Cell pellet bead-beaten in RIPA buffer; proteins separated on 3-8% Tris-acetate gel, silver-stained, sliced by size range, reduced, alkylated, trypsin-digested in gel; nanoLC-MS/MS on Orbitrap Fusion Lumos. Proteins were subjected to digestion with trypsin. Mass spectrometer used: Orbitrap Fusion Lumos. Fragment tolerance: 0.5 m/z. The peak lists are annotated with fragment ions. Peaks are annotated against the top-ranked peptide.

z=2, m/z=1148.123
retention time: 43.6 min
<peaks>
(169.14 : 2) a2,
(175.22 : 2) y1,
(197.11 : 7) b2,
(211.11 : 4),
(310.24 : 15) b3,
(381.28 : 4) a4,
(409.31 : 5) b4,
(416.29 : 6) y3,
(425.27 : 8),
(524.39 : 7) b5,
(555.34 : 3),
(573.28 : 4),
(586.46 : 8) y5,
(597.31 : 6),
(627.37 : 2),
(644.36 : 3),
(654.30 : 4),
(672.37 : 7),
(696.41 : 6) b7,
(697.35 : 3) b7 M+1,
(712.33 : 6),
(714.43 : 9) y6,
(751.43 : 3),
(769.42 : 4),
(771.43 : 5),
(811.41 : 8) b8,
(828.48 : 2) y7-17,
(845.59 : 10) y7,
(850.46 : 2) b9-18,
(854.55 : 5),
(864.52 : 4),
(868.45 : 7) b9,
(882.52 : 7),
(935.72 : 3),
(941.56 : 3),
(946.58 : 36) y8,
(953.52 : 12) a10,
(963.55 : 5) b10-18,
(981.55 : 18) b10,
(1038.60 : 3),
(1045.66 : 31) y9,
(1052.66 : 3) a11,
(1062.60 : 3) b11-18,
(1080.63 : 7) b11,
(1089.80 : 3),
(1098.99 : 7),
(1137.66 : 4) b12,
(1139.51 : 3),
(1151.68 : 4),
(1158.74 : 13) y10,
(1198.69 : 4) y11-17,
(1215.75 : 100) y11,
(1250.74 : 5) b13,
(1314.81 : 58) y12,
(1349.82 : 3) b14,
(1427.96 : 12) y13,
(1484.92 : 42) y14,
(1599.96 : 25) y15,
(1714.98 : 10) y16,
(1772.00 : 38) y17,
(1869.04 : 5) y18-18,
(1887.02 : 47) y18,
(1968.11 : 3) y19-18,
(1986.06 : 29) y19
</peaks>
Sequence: VPIVDGDDGLVGLVTMQGILQR, 99%
Chemical formula: C100H171N27O32S
Calculated mass: 2294.2304 Da
Matched intensity: 86%
Cleavages seen: 18 of 21
Observed mass: 2294.231 Da